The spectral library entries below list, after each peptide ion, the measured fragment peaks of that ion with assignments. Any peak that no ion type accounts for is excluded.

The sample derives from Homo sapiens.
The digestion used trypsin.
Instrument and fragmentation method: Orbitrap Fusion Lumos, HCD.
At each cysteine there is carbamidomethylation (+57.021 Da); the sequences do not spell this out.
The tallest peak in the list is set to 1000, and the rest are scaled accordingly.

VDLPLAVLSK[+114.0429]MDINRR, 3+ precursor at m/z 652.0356
* 183.149/80 = int(LP-CO)
* 211.144/44 = int(LP)
* 215.102/79 = b_2
* 282.182/42 = int(PLA)
* 542.976/185 = y_13³⁺
* 623.837/76 = y_9²⁺
* 673.371/130 = y_5
* 708.891/255 = y_11²⁺
* 765.432/212 = y_12²⁺
* 813.959/1000 = y_13²⁺
* 870.502/131 = y_14²⁺
* 928.015/97 = y_15²⁺
* 928.516/141 = y_15²⁺ 13C
Match probability: 99%

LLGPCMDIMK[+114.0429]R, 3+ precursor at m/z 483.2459
* 133.042/278 = imm(C(cam))
* 175.119/631 = y_1
* 199.180/825 = a_2
* 227.176/316 = b_2
* 315.111/431 = int(GPC)
* 417.257/789 = y_2
* 548.300/1000 = y_3
* 582.775/523 = y_8²⁺
* 661.381/535 = y_4
* 776.411/971 = y_5
* 907.440/655 = y_6
* 1067.474/564 = y_7
Match probability: 99%

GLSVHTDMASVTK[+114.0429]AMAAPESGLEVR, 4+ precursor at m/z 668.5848
* 199.108/195 = int(PE-CO)
* 227.103/201 = int(PE)
* 274.186/217 = y_2
* 434.729/202 = y_8-H2O²⁺
* 443.736/880 = y_8²⁺
* 573.336/262 = y_5
* 587.300/152 = y_16³⁺
* 660.370/727 = y_6
* 710.355/114 = b_7
* 771.408/110 = y_7-H2O
* 787.399/143 = y_14²⁺
* 789.412/403 = y_7
* 841.397/110 = b_8
* 857.922/126 = b_16²⁺
* 884.427/149 = b_17-H2O²⁺
* 886.463/1000 = y_8
* 893.431/193 = b_17²⁺
* 912.424/304 = b_9
* 957.501/146 = y_9
* 981.445/118 = b_10-H2O
* 982.444/138 = b_10-H2O 13C
* 999.455/197 = b_10
* 1028.530/144 = y_10
* 1080.515/198 = b_11-H2O
* 1181.563/116 = b_12-H2O
* 1230.614/124 = y_12
Match probability: 99%

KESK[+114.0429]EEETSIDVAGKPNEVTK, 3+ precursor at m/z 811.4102
* 248.159/205 = y_2
* 341.144/138 = int(PNE)
* 472.266/191 = y_9²⁺
* 521.797/297 = y_10²⁺
* 572.762/162 = b_9-H2O²⁺
* 579.307/247 = y_11²⁺
* 581.760/207 = b_9²⁺
* 629.792/150 = b_10-NH3²⁺
* 687.361/992 = y_6
* 695.815/665 = b_11²⁺
* 805.398/178 = p-H2O³⁺
* 805.733/318 = p-NH3³⁺
* 872.479/899 = y_8
* 943.513/1000 = y_9
* 974.437/327 = b_7
* 1042.575/221 = y_10
* 1088.049/191 = y_19²⁺
* 1144.044/177 = y_20-NH3²⁺
* 1144.518/208 = b_9-H2O
* 1152.559/131 = y_20²⁺
* 1157.604/620 = y_11
* 1162.514/311 = b_9
* 1270.673/133 = y_12
* 1275.599/135 = b_10
* 1390.619/324 = b_11
* 1489.705/160 = b_12
* 1560.711/188 = b_13
Match probability: 95%